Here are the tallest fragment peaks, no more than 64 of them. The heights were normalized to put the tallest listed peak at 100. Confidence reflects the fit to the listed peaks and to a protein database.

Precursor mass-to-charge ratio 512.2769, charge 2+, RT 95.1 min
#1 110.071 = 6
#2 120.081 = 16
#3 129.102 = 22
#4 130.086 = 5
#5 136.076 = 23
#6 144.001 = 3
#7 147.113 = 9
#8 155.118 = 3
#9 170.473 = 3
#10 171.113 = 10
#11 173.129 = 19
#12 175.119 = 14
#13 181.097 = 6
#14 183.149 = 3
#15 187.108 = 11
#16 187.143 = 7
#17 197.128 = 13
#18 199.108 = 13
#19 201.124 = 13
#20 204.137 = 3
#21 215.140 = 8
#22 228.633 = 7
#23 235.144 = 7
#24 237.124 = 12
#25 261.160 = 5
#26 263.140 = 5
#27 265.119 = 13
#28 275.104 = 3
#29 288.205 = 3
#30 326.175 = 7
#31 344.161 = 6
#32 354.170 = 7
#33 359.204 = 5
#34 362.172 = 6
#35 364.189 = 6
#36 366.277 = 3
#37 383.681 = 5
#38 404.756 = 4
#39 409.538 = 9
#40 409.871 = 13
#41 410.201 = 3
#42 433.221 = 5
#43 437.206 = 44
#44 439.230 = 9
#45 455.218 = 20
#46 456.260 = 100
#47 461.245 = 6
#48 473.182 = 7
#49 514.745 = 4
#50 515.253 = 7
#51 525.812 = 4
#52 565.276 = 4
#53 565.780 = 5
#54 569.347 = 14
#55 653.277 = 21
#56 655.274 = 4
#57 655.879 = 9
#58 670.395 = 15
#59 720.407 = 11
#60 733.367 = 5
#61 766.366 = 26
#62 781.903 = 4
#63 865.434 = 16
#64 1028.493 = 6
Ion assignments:
- 175.119: y1 +R
- 359.204: y3 +PS
- 456.260: y4 +P
- 228.633: y4^2
- 569.347: y5 +L
- 670.395: y6 +T
- 354.170: b3 +[Gln->pyro-Glu]-QEI
- 455.218: b4 +T
- 439.230: y4-NH3
- 437.206: b4-H2O
- 326.175: a3
Peptide: [Gln->pyro-Glu]-QEITLPPSR
ID confidence: 0.99
PTMs: cyclisation to pyroglutamate on the N-terminus; Share of listed intensity explained: 35%; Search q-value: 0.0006; Protein's organism: Homo sapiens; Order not shown by the fragments: Q1-I3, P7-S8

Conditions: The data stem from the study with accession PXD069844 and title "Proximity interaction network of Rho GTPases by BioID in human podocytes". Biological source: Homo sapiens. Experimental condition: material: immortalized podocytes, streptavidin pulldown; treatment: BioID bait Rac1; genotype: nucleotide-free mutant. The enzyme used for digestion was trypsin. MS used: Orbitrap Fusion.